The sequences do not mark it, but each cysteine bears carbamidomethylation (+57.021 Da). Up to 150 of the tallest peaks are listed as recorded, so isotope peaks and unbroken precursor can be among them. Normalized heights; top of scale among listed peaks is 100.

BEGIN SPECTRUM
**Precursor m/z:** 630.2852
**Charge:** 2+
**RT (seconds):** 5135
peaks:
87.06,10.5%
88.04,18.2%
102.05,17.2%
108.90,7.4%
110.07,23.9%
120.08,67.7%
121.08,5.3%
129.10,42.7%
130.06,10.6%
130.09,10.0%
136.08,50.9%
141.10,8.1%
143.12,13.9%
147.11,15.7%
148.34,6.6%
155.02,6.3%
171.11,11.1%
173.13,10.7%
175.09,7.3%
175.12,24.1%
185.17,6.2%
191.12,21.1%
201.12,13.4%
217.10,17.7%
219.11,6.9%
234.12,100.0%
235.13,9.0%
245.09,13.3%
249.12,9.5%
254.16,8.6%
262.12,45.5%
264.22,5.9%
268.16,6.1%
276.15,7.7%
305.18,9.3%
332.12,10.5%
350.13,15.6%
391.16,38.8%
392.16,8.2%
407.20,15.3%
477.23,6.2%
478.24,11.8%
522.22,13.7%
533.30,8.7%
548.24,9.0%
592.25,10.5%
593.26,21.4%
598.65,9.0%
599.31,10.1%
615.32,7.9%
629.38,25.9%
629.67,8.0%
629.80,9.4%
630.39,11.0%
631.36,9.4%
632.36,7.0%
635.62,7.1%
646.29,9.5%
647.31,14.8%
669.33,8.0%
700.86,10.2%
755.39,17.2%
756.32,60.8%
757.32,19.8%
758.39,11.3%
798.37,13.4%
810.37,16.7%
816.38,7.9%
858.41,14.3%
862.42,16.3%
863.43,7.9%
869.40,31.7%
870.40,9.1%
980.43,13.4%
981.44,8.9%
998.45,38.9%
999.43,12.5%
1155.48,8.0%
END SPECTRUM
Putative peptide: NFEIYADMEK
Confidence: 99%
Other contenders: n/a
PTMs: none
Molecular formula: C56H82N12O19S
Intensity explained: 56%
Cleavages seen: 8 of 9
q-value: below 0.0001
Species: Bacillus atrophaeus
Neutral mass: 1258.556 Da
Stretches of unproven order: N1-F2
What each peak is: 87.06 is a1, 88.04 is imm D, 102.05 is imm E, 120.08 is imm F, 121.08 is imm F+i, 129.10 is y1-H2O, 130.09 is y1-NH3, 136.08 is imm Y, 147.11 is y1, 234.12 is a2, 235.13 is a2+i, 245.09 is b2-NH3, 262.12 is b2, 276.15 is y2, 350.13 is int YAD, 391.16 is b3, 407.20 is y3, 477.23 is int EIYA, 522.22 is y4, 593.26 is y5, 756.32 is y6, 757.32 is y6+i, 869.40 is y7, 870.40 is y7+i, 980.43 is y8-H2O, 981.44 is y8-H2O+i, 998.45 is y8
Another precursor seems to contribute: RFDEVYPWEHELDR, charge 3, m/z 630.96; its peaks: 175.12 is y1, 548.24 is b4, 647.31 is b5, 669.33 is y5, 798.37 is y6, 810.37 is b6

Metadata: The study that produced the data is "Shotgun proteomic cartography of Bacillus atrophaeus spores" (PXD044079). Organism: Bacillus atrophaeus ATCC 9372. The sample: strain: ATCC 9372; material: spores; extract: SDS-PAGE single band, trypsin digest. Digest: trypsin. Instrument | Q Exactive HF.